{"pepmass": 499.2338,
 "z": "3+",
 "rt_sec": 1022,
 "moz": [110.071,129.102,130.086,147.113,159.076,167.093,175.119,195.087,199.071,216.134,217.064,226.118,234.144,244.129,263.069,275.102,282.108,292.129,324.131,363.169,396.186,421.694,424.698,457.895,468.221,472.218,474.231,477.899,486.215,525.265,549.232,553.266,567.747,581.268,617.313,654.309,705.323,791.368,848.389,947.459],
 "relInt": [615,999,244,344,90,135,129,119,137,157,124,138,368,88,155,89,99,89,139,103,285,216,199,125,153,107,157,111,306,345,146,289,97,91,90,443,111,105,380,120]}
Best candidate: M[Oxidation]DKSAVGHEYQSK
Estimated confidence: confident
Modified residues: oxidation on M1 | Molecular formula: C62H98N18O23S | Calculated monoisotopic mass: 1494.6773 Da | Error: +1.5 ppm | Share of listed intensity explained: 87% | Backbone bonds with an ion: 10 of 12 | Protein match: Src substrate cortactin (CTTN, Q14247) | Protein positions: 95-107 | Species: Homo sapiens | Neutral mass: 1494.680 Da
Ions assigned: 110.071 (imm H), 129.102 (y1-H2O), 130.086 (y1-NH3), 147.113 (y1), 159.076 (int(SA)), 167.093 (int(GH-CO)), 195.087 (int(GH)), 199.071 (b2-CH4SO), 216.134 (y2-H2O), 234.144 (y2), 244.129 (int(DK)), 263.069 (b2), 292.129 (int(YQ)), 324.131 (int(GHE)), 363.169 (a3), 396.186 (y6++), 421.694 (b8++), 424.698 (y7++), 474.231 (y8++), 477.899 (prec-CH4SO+++), 486.215 (b9++), 525.265 (y4), 549.232 (b5), 553.266 (y10++), 567.747 (b10++), 617.313 (y11++), 654.309 (y5), 705.323 (b7), 791.368 (y6), 848.389 (y7), 947.459 (y8)

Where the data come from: The specimen is from Homo sapiens. Digestion enzyme: trypsin. Precursor fragmentation: HCD.